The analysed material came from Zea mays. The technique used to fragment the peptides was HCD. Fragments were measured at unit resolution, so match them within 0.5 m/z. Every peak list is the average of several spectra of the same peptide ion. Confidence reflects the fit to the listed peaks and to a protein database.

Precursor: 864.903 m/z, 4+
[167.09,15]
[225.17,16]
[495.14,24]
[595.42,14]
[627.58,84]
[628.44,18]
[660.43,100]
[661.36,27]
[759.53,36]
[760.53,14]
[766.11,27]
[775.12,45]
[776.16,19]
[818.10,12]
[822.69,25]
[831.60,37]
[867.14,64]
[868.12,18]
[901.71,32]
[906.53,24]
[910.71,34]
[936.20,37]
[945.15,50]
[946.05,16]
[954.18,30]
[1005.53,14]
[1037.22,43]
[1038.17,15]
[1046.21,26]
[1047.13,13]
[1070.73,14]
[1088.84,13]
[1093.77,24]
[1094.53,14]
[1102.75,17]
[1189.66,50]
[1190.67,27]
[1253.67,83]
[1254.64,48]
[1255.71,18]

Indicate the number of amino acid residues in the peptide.
Length: 32 residues.

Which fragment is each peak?
167.09 → y3 2+ +SAR
660.43 → y6 +PTE
759.53 → y7 +V
906.53 → y8 +M(+15.99)
1253.67 → y11 +PSY
627.58 → y11 2+
225.17 → b2 +HS
775.12 → b14 2+
831.60 → b15 2+ +L
867.14 → b16 2+ +A
910.71 → b17 2+ +S
954.18 → b18 2+ +S
1046.21 → b20 2+ +PS
901.71 → b17-H2O 2+
945.15 → b18-H2O 2+
1037.22 → b20-H2O 2+
1093.77 → b21-H2O 2+
1102.75 → b21 2+ or b10
661.36 → y6 13C
760.53 → y7 13C
1254.64 → y11 13C

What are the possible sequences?
HSIATTSTM(+15.99)RDDESLASSPSLPSYM(+15.99)VPTESAR (high, 99%)

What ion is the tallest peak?
The peak at m/z 660.43 belongs to y6, i.e. the last 6 residues (PTESAR), charge 1+.

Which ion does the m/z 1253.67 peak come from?
m/z 1253.67 corresponds to y11, i.e. the last 11 residues (PSYMVPTESAR), charge 1+.

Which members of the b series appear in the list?
b2, b14, b15, b16, b17, b18 and b20.